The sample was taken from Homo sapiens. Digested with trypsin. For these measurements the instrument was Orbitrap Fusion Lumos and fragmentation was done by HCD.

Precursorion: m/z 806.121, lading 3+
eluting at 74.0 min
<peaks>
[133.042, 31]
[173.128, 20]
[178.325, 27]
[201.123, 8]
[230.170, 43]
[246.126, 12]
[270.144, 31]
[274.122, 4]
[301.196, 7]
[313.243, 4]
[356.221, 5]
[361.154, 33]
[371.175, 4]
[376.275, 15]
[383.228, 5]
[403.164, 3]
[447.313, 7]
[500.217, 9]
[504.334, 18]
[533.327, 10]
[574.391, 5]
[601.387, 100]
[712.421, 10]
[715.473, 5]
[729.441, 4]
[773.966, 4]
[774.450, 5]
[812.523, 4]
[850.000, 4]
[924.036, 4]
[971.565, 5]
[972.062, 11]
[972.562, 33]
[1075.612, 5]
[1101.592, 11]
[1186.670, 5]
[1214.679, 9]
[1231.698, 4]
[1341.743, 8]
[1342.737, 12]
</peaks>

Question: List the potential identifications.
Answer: SLC[Carbamidomethyl]IPFK[TMT6plex]PLC[Carbamidomethyl]ELQPGAK[TMT6plex]
How sure: confident, 99%
Competing matches: none found

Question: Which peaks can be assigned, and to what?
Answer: 133.042 Imm-C(cam); 173.128 a2; 201.123 b2; 230.170 tag ion; 246.126 LC[Carbamidomethyl]-CO internal; 274.122 LC[Carbamidomethyl] internal; 301.196 y4++; 361.154 b3; 371.175 C[Carbamidomethyl]IP internal; 376.275 y1; 403.164 LC[Carbamidomethyl]E internal; 447.313 y2; 500.217 PLC[Carbamidomethyl]E internal; 504.334 y3; 601.387 y4; 712.421 y5-NH3; 715.473 IPFK[TMT6plex] internal; 729.441 y5; 812.523 PFK[TMT6plex]PL internal; 850.000 y11++; 971.565 y7; 972.062 y13++; 1075.612 b7; 1341.743 y10; 1342.737 y10 isotope

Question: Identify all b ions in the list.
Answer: b2, b3 and b7.